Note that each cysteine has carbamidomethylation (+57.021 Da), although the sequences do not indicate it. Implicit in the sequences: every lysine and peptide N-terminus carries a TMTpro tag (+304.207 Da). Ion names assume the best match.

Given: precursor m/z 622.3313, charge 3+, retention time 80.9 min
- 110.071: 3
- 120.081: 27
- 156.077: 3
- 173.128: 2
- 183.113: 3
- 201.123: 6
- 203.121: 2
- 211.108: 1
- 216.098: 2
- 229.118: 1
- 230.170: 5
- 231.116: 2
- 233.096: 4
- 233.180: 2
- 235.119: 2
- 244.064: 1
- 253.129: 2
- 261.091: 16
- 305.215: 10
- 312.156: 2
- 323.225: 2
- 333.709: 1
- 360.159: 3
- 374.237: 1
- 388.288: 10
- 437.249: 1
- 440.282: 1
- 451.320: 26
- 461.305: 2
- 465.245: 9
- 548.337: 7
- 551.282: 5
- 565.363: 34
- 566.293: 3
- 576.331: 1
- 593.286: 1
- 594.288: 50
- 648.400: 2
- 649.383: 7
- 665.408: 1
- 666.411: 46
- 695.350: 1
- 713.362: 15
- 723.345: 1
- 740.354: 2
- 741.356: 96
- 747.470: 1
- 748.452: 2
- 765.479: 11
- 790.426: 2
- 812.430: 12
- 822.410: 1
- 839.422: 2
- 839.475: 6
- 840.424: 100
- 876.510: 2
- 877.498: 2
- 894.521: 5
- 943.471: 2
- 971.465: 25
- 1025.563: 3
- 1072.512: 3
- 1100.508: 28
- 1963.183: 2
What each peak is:
m/z 451.320: y1 +K
m/z 565.363: y2 +N
m/z 666.411: y3 +T
m/z 333.709: y3++
m/z 765.479: y4 +V
m/z 894.521: y5 +E
m/z 1025.563: y6 +M
m/z 465.245: b1 +C
m/z 594.288: b2 +E
m/z 741.356: b3 +F
m/z 840.424: b4 +V
m/z 971.465: b5 +M
m/z 1100.508: b6 +E
m/z 548.337: y2-NH3
m/z 648.400: y3-H2O
m/z 649.383: y3-NH3
m/z 747.470: y4-H2O
m/z 748.452: y4-NH3
m/z 374.237: y4-H2O++
m/z 876.510: y5-H2O
m/z 877.498: y5-NH3
m/z 723.345: b3-H2O
m/z 822.410: b4-H2O
m/z 437.249: a1
m/z 566.293: a2
m/z 713.362: a3
m/z 812.430: a4
m/z 943.471: a5
m/z 1072.512: a6
m/z 173.128: internal VT-CO
m/z 183.113: internal VT-H2O
m/z 201.123: internal VT
m/z 203.121: internal VM-CO
m/z 211.108: internal EV-H2O
m/z 216.098: internal TN
m/z 229.118: internal EV
m/z 231.116: internal VM
m/z 233.096: internal ME-CO
m/z 261.091: internal ME
m/z 360.159: internal VME
m/z 120.081: immonium F
m/z 305.215: cleaved tag
Call: CEFVMEVTNK
Estimated confidence: 0.99
PTMs: only the fixed ones; Elemental formula: C69[13C]14H135N15[15N]4O24S2; Cleavages seen: 9 of 9; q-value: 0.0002; From protein: UTP--glucose-1-phosphate uridylyltransferase (Ugp2, A0A9K3Y8H8); Taxon: Rattus norvegicus; Residues whose order the peaks leave open: none

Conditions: Organism(s): Rattus norvegicus. Sample conditions: material: hippocampus; time: young adult (8 weeks old at start); tmt mix: ethanol gavage and water gavage rats; fraction: 2. The peptides come from proteins digested with trypsin. Run on Q Exactive HF.